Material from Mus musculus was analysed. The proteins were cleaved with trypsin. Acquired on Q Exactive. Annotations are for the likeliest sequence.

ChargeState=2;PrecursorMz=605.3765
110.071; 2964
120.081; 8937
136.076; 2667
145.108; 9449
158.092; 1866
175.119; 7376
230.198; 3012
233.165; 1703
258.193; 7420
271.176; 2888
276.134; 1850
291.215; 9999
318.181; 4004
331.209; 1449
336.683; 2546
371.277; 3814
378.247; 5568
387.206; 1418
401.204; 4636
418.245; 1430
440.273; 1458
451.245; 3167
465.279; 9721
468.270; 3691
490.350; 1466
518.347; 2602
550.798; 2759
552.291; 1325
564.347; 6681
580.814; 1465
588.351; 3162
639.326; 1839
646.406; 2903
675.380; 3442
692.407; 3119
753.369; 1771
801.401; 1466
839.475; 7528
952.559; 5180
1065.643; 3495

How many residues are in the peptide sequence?
Number of residues: 8.

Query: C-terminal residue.
Lysine (K)

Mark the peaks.
y1 (291.215) | y2 (378.247) | y3 (465.279) | y4 (564.347) | y5 (692.407) | y6 (839.475) | y7 (952.559) | b1 (258.193) | b2 (371.277) | b3 (518.347) | b4 (646.406) | y5-NH3 (675.380) | y7-NH3++ (468.270) | a1 (230.198) | a3 (490.350) | FQ internal (276.134) | F immonium (120.081) | whole tag (145.108)

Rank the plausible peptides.
  [iTRAQ4plex]-IIFQVSSK[iTRAQ4plex] 0.99

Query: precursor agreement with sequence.
Compared with the calculated m/z (605.3759), the error amounts to +1.0 ppm.

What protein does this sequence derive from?
Mitochondrial coenzyme A transporter SLC25A42 (Slc25a42, Q8R0Y8), residues 59 to 66.